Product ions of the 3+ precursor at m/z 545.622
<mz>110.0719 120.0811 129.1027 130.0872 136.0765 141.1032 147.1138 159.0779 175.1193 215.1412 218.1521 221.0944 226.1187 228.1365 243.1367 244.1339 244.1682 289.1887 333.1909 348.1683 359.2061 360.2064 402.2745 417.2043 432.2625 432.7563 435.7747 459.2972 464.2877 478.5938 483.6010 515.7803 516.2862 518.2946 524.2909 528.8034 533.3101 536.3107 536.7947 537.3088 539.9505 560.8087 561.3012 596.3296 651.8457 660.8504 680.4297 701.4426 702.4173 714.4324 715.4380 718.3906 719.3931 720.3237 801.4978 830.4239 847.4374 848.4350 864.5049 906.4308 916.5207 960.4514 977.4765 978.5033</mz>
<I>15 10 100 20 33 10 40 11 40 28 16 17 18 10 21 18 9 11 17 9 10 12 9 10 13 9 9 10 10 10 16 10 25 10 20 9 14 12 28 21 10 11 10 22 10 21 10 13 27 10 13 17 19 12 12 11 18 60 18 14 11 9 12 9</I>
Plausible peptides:
1) ADKEAATM(+15.99)VGKDLAAK (secure, 99%)
Theoretical neutral mass: 1633.8345 Da
Intensity explained: 35%
Protein: Large ribosomal subunit protein uL18 (rplR, A0A4P6HMH8)
Neutral mass: 1633.844 Da
Peak annotations: {"y1": 147.1138, "y2": 218.1521, "y3": 289.1887, "y4": 402.2745, "y7": 702.4173, "y8": 801.4978, "y11(2+)": 560.8087, "y12(2+)": 596.3296, "y13(2+)": 660.8504, "y14(3+)": 483.6010, "y1-H2O": 129.1027, "y1-NH3": 130.0872, "y10-H2O(2+)": 516.2862, "y13-H2O(2+)": 651.8457, "a2": 159.0779, "p-CH4SO(3+)": 524.2909, "p-NH3(3+)": 539.9505}

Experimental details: Recorded for this sample: material: cells; genotype: wild type; treatment: electron donor: methanol; dose: 20 mM; medium: sulfate basal medium with cobalt and vitamin B12; time: mid-exponential phase. Digestion protease: trypsin. Recorded with HCD fragmentation (instrument: Orbitrap Exploris 480).